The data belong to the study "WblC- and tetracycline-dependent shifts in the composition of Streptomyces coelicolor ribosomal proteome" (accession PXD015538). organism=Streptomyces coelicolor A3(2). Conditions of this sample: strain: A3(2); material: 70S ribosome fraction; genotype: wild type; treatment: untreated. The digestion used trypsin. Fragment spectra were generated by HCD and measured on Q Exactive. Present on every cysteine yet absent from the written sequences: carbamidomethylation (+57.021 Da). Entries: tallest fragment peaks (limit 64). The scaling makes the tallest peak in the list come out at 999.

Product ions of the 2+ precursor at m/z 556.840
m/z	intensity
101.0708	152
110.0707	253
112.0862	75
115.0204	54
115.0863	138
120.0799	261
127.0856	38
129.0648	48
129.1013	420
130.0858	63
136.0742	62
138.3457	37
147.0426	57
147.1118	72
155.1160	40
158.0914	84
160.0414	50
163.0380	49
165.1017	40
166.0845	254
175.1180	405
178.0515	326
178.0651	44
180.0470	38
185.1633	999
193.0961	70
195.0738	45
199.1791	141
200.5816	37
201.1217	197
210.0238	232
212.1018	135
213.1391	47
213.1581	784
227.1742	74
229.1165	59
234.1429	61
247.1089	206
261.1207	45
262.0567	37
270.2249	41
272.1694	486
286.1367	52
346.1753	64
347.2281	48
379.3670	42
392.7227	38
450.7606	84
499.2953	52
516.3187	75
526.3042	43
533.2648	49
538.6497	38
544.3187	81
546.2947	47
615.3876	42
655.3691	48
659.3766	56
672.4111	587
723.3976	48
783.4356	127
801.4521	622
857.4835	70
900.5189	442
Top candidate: VLVEGVNRVK
Chance of being right: 99%
Other candidates: n/a
Mods: none | Share of listed intensity explained: 50% | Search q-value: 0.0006 | From protein: Large ribosomal subunit protein uL24 (rplX, Q9L0C9) | Protein positions: 33-42 | Neutral mass: 1111.665 Da | Order not fixed by the main ion series: V1-L2, N7-V9
Interpreted peaks:
101.0708	152	?
110.0707	253	?
112.0862	75	R-NH3 immonium
115.0204	54	?
115.0863	138	?
120.0799	261	?
127.0856	38	?
129.0648	48	?
129.1013	420	y1-H2O
130.0858	63	y1-NH3
136.0742	62	?
138.3457	37	?
147.0426	57	?
147.1118	72	y1
155.1160	40	?
158.0914	84	?
160.0414	50	?
163.0380	49	?
165.1017	40	?
166.0845	254	?
175.1180	405	?
178.0515	326	?
178.0651	44	?
180.0470	38	?
185.1633	999	a2
193.0961	70	?
195.0738	45	?
199.1791	141	?
200.5816	37	?
201.1217	197	internal-VE-CO
210.0238	232	?
212.1018	135	?
213.1391	47	?
213.1581	784	b2
227.1742	74	?
229.1165	59	internal-VE
234.1429	61	?
247.1089	206	?
261.1207	45	?
262.0567	37	?
270.2249	41	?
272.1694	486	?
286.1367	52	internal-VEG
346.1753	64	?
347.2281	48	?
379.3670	42	?
392.7227	38	?
450.7606	84	y8++
499.2953	52	y4-NH3
516.3187	75	y4
526.3042	43	?
533.2648	49	?
538.6497	38	?
544.3187	81	?
546.2947	47	?
615.3876	42	y5
655.3691	48	?
659.3766	56	?
672.4111	587	y6
723.3976	48	?
783.4356	127	y7-H2O
801.4521	622	y7
857.4835	70	?
900.5189	442	y8